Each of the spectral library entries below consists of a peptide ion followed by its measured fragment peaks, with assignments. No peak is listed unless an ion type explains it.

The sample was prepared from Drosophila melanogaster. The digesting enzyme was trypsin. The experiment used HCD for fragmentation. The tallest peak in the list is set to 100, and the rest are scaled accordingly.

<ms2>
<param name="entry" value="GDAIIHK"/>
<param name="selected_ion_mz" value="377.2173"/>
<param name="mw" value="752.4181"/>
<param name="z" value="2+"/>
<mz_array>110.072 129.103 130.087 145.062 147.114 159.077 173.057 187.072 244.094 251.151 266.163 284.173 291.194 364.236 397.258 435.273 510.342 581.380</mz_array>
<intensity_array>44 100 33 36 50 21 47 14 32 53 36 70 11 11 69 11 41 45</intensity_array>
<ann>"immonium H" "y1-H2O" "y1-NH3" "a2" "y1" "int DA-CO" "b2" "int DA" "b3" "int IH" "y2-H2O" "y2" "y5^2+" "int IIH" "y3" "int AIIH" "y4" "y5"</ann>
</ms2>
Match confidence: 99%

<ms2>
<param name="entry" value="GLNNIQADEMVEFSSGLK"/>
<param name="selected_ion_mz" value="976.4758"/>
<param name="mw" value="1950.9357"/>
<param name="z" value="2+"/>
<mz_array>120.081 129.103 143.119 171.113 200.140 228.135 229.094 285.156 382.174 399.200 484.290 491.283 495.258 512.284 638.352 767.393 997.505 1126.545 1241.575 1312.614 1423.647 1440.671 1553.761</mz_array>
<intensity_array>41 35 23 28 21 20 30 14 26 37 14 28 42 29 36 45 21 37 44 100 40 72 16</intensity_array>
<ann>"immonium F" "y1-H2O" "a2" "b2" "int LN-CO" "int LN" "int NN" "b3" "b4-NH3" "b4" "a5" "y5" "b5-NH3" "b5" "y6" "y7" "y9" "y10" "y11" "y12" "y13-NH3" "y13" "y14"</ann>
</ms2>
Match confidence: 99%

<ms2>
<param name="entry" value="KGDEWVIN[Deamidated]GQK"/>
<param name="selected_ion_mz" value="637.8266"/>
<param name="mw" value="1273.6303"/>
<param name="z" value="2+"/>
<mz_array>101.072 129.103 130.087 147.113 258.147 301.152 332.194 430.195 447.222 560.306 629.312 659.377 715.345 828.429 845.456 943.456 974.498 1146.552</mz_array>
<intensity_array>13 100 25 51 15 13 66 14 87 31 12 22 32 38 14 31 12 30</intensity_array>
<ann>"immonium Q" "y1-H2O" "y1-NH3" "y1" "y2-NH3" "b3" "y3" "b4" "y4" "y5" "p-NH3^2+" "y6" "b6" "b7" "y7" "b8" "y8" "y10"</ann>
</ms2>
Match confidence: 99%

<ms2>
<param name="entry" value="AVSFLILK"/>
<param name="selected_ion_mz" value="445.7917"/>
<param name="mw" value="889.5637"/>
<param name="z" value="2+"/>
<mz_array>120.082 129.103 130.087 143.119 147.113 171.114 199.181 207.113 227.176 235.109 242.187 260.198 261.160 348.193 373.282 374.245 461.277 486.367 633.434 720.469</mz_array>
<intensity_array>15 11 4 100 12 24 6 9 3 24 3 22 4 45 9 3 20 8 5 58</intensity_array>
<ann>"immonium F" "y1-H2O" "y1-NH3" "a2" "y1" "b2" "int LI-CO" "int SF-CO" "int LI" "int SF" "y2-H2O" "y2" "int FL" "int SFL" "y3" "int FLI" "int SFLI" "y4" "y5" "y6"</ann>
</ms2>
Match confidence: 99%

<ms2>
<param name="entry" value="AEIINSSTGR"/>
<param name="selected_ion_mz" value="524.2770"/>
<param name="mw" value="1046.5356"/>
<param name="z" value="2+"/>
<mz_array>102.056 131.082 159.077 173.093 175.120 199.181 201.088 227.176 286.177 314.172 420.221 507.255 603.286 604.270 621.298 717.356 734.382 847.466</mz_array>
<intensity_array>7 5 5 32 10 21 76 8 8 27 8 26 5 11 100 7 74 34</intensity_array>
<ann>"immonium E" "int TG-CO" "int TG" "a2" "y1" "int II-CO" "b2" "int II" "a3" "b3" "y4" "y5" "y6-H2O" "y6-NH3" "y6" "y7-NH3" "y7" "y8"</ann>
</ms2>
Match confidence: 99%